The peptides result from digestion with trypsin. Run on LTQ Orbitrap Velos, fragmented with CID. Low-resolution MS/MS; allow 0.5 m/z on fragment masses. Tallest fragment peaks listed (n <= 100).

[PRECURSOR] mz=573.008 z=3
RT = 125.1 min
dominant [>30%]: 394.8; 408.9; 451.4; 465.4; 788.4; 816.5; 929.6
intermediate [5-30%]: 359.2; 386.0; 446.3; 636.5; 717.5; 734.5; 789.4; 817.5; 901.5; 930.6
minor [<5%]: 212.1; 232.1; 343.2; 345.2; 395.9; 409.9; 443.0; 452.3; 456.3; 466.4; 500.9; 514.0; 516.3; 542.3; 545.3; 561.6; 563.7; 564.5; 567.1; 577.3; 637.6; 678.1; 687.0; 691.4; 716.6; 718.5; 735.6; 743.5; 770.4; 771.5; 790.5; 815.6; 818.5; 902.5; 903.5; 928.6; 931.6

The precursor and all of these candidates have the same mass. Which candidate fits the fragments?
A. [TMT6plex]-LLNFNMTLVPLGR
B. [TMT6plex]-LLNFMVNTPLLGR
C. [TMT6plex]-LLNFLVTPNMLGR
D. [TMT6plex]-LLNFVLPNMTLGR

Answer D: [TMT6plex]-LLNFVLPNMTLGR. Counting the matched b and y ions gives 6 for A, 8 for B, 10 for C and 15 for D.

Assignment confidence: 0.99
Annotation: 232.1: y2, 345.2: y3, 446.3: y4, 577.3: y5, 691.4: y6, 788.4: y7, 394.8: y7²⁺, 901.5: y8, 451.4: y8²⁺, 343.2: b1, 456.3: b2, 717.5: b4, 359.2: b4²⁺, 816.5: b5, 408.9: b5²⁺, 929.6: b6, 465.4: b6²⁺, 636.5: b9²⁺, 687.0: b10²⁺, 743.5: b11²⁺, 734.5: b11-H2O²⁺, 718.5: b4 isotope, 789.4: y7 isotope, 817.5: b5 isotope, 902.5: y8 isotope, 930.6: b6 isotope